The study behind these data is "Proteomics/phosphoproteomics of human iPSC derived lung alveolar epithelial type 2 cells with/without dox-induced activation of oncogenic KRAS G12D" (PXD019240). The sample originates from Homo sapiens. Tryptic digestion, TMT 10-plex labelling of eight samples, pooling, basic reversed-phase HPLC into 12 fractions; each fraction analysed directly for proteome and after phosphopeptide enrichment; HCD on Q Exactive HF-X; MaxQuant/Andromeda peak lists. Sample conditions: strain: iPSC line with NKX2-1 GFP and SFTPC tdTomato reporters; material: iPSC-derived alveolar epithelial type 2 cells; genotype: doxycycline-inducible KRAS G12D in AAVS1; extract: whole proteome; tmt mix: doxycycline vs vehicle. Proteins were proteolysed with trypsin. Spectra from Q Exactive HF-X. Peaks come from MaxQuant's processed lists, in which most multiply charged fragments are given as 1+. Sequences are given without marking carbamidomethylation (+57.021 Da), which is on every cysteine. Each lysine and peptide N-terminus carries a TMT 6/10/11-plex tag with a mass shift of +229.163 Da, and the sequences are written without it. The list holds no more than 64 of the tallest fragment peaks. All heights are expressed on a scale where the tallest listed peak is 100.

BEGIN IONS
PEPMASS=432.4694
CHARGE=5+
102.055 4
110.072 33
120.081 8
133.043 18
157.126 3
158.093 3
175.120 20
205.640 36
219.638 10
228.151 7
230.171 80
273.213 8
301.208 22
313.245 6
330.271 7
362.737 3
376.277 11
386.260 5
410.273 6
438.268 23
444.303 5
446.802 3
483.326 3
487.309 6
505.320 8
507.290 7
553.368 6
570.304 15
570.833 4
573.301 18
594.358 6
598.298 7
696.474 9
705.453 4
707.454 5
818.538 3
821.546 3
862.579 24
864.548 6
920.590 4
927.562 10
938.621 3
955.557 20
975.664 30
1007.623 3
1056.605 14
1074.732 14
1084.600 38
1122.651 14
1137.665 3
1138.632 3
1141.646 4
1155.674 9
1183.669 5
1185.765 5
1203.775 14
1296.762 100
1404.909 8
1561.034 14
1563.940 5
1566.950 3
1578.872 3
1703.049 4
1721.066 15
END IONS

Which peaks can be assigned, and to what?
102.055 = immonium E; 110.072 = immonium H; 133.043 = immonium C(cam); 219.638 = b2++; 230.171 = intact tag; 273.213 = a1; 301.208 = b1; 376.277 = y1; 410.273 = a2; 438.268 = b2; 487.309 = y2-H2O; 505.320 = y2; 570.304 = a3; 598.298 = b3; 862.579 = y3; 927.562 = a4; 955.557 = b4; 975.664 = y4; 1056.605 = a5; 1074.732 = y5; 1084.600 = b5; 1155.674 = a6; 1183.669 = b6; 1185.765 = y6-H2O; 1203.775 = y6; 1296.762 = b7; 1561.034 = y7; 1703.049 = y8-H2O; 1721.066 = y8

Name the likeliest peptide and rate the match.
AHCKEVIKEK
ID confidence: 99%
Competing matches: nothing close

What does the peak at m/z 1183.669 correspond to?
The peak at m/z 1183.669 comes from b6, that is, the first 6 residues (AHCKEV), charge 1+.